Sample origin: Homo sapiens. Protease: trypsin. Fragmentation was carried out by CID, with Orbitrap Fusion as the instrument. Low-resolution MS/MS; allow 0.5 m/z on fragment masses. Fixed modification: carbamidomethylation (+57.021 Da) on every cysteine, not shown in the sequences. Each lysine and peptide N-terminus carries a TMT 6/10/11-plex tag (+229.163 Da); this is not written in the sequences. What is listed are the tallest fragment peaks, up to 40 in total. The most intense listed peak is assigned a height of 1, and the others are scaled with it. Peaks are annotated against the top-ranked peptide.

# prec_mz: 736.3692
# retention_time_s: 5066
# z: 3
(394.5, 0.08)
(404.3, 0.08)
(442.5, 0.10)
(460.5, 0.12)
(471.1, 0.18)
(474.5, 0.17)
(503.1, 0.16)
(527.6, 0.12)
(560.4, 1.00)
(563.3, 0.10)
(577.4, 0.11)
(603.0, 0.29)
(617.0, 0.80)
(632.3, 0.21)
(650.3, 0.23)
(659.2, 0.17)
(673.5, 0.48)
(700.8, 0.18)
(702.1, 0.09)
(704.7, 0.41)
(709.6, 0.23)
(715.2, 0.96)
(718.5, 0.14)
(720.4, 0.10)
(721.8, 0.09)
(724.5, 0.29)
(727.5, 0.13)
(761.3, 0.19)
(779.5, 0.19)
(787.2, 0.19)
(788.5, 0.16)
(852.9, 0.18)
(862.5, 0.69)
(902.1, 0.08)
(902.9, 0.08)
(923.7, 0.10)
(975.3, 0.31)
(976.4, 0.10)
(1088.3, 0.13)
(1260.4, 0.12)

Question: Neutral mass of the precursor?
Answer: Neutral mass: 2206.086 Da; formula: (m/z − 1.00728) × 3.

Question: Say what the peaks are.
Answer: 404.3 (y3), 503.1 (y4), 632.3 (y5), 761.3 (y6), 862.5 (y7), 975.3 (y8), 1088.3 (y9), 1260.4 (y11), 563.3 (b3), 650.3 (b4), 787.2 (b5), 394.5 (b5²⁺), 474.5 (b6²⁺), 560.4 (b8²⁺), 617.0 (b9²⁺), 673.5 (b10²⁺), 788.5 (b12²⁺), 852.9 (b13²⁺), 779.5 (y13²⁺ or b12-H2O²⁺), 976.4 (y8 M+1)

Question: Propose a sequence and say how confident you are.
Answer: SFVSHCGDLLTEEVTQR
Confidence: 99%

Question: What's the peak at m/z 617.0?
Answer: The ion b9²⁺ gives the peak at m/z 617.0; it corresponds to the first 9 residues (SFVSHCGDL), charge 2+.

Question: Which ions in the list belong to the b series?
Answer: b3, b4, b5, b6, b8, b9, b10, b12 and b13.

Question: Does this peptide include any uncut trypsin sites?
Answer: Zero.